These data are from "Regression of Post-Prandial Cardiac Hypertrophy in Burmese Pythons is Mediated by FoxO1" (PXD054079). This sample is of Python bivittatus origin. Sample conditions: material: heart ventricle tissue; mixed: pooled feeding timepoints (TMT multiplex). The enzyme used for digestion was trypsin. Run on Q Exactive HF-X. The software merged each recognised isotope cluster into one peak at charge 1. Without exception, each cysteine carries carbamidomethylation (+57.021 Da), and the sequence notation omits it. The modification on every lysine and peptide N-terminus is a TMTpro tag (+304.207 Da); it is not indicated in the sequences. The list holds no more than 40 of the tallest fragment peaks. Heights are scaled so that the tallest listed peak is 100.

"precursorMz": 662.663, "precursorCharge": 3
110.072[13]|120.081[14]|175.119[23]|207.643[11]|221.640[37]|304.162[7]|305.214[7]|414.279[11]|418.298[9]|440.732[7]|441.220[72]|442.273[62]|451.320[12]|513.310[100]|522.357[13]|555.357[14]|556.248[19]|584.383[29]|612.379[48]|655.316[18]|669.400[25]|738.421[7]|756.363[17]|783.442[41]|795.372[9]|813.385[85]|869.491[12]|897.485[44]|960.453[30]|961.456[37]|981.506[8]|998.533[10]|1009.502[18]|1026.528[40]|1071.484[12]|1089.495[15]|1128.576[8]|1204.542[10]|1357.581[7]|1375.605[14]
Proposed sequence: HAVGNNEFGTVDHER (confidence 0.99)
Modifications: only the fixed ones; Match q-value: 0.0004; Source protein: [Pyruvate dehydrogenase [acetyl-transferring]]-phosphatase 1, mitochondrial (PDP1, A0A9F2WHJ4); Protein positions: 518-532; Organism: Python bivittatus; Observed mass: 1984.967 Da; Residues the ladder does not order: none
Assigned peaks:
  110.07 imm. H
  120.08 imm. F
  175.12 y1
  221.64 b1 2+
  304.16 y2
  305.21 tag ion
  414.28 a1
  440.73 b6-NH3 2+
  441.22 y3
  442.27 b1
  513.31 b2
  556.25 y4
  584.38 a3
  612.38 b3
  655.32 y5
  669.40 b4
  756.36 y6
  783.44 b5
  795.37 y7-H2O
  813.39 y7
  869.49 a6
  897.49 b6
  960.45 y8
  998.53 a7
  1009.50 b7-NH3
  1026.53 b7
  1071.48 y9-H2O
  1089.50 y9
  1357.58 y12-NH3